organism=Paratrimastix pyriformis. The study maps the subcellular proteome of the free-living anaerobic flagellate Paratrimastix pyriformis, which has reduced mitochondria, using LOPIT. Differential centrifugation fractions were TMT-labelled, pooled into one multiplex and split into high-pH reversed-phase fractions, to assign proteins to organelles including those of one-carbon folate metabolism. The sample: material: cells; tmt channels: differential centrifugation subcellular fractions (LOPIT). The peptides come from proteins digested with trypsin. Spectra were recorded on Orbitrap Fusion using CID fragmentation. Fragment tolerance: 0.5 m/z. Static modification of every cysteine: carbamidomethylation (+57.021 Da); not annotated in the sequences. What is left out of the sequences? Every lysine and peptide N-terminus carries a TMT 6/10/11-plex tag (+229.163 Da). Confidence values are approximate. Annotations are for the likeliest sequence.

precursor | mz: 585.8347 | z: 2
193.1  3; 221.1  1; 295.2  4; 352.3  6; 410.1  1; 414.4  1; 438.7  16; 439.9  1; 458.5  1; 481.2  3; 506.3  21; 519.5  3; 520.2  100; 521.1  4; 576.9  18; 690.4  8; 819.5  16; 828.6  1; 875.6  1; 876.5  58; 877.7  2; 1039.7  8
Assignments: {"y(2)+": 295.2, "y(3)+": 352.3, "b(2)+": 414.4, "y(4)+": 481.2, "p-H2O++": 576.9, "b(4)+": 690.4, "b(5)+": 819.5, "b(6)+": 876.5, "b(7)+": 1039.7}
Peptide candidates:
1. IAYLEGYL (confidence 99%)
Molecular formula: C54[13C]4H88N9[15N]O15 | Calculated mass: 1169.6535 Da | Precursor mass error: +1.1 ppm | Explained intensity: 44% | Backbone bonds with an ion: 5 of 7 | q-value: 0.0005 | Protein: Beta-glucosidase 4 (PAPYR_3664, A0ABQ8URW1) | Taxon: Paratrimastix pyriformis | Precursor neutral mass: 1169.655 Da | Termini: one end was not made by the enzyme | Order taken from the database: I1-A2, Y3-L4